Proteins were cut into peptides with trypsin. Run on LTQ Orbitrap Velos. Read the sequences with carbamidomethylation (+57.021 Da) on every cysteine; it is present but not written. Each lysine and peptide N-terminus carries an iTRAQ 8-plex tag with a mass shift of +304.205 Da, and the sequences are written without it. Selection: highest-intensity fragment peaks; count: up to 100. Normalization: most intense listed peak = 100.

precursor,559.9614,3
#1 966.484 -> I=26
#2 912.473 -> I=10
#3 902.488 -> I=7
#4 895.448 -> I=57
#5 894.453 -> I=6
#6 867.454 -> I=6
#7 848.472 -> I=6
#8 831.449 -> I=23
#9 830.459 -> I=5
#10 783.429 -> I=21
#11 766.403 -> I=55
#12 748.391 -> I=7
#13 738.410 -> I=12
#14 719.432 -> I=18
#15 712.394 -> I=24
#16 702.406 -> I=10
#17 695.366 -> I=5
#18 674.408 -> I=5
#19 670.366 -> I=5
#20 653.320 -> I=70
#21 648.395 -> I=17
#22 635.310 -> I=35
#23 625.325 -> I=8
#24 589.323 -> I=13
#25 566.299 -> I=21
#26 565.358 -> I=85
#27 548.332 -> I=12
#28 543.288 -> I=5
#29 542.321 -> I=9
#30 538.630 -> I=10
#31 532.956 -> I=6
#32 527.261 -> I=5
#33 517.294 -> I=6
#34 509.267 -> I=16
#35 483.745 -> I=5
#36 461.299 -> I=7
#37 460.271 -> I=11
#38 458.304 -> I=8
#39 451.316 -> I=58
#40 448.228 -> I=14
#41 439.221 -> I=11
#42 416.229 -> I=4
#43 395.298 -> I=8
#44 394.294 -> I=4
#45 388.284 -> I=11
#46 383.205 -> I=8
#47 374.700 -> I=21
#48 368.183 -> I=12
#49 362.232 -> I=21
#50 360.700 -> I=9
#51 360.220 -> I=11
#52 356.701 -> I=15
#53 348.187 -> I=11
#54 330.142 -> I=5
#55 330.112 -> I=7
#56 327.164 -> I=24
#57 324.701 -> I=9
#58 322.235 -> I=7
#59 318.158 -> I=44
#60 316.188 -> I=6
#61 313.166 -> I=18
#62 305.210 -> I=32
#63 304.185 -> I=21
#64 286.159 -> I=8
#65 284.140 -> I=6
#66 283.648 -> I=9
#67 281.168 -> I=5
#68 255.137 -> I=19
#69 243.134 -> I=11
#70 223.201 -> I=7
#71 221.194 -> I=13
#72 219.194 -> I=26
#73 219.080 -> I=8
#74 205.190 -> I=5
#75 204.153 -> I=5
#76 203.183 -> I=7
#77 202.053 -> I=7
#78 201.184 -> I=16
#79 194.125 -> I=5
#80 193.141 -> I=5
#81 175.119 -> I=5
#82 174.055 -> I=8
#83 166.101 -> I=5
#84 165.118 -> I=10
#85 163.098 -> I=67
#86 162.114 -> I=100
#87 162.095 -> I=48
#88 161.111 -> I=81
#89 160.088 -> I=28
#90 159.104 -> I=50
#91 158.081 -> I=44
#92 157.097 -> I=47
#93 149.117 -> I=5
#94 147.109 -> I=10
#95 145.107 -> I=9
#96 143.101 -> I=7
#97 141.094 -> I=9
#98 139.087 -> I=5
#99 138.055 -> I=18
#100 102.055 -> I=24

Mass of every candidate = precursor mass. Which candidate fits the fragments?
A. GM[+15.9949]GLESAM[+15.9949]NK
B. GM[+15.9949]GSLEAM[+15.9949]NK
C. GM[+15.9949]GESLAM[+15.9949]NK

The answer is B. Compare the matched b and y ions: 10 for A, 12 for B and 10 for C.

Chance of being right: 99%
Interpreted peaks:
  451.316 y1
  565.358 y2
  712.394 y3
  356.701 y3^2
  783.429 y4
  912.473 y5
  362.232 b1
  509.267 b2
  653.320 b4
  766.403 b5
  895.448 b6
  966.484 b7
  548.332 y2-17
  648.395 y3-64
  695.366 y3-17
  324.701 y3-64^2
  348.187 y3-17^2
  719.432 y4-64
  848.472 y5-64
  894.453 y5-18
  448.228 y5-17^2
  589.323 b4-64
  635.310 b4-18
  702.406 b5-64
  748.391 b5-18
  831.449 b6-64
  902.488 b7-64
  625.325 a4
  738.410 a5
  867.454 a6
  538.630 p-64^3
  102.055 E immonium
  305.210 cleaved tag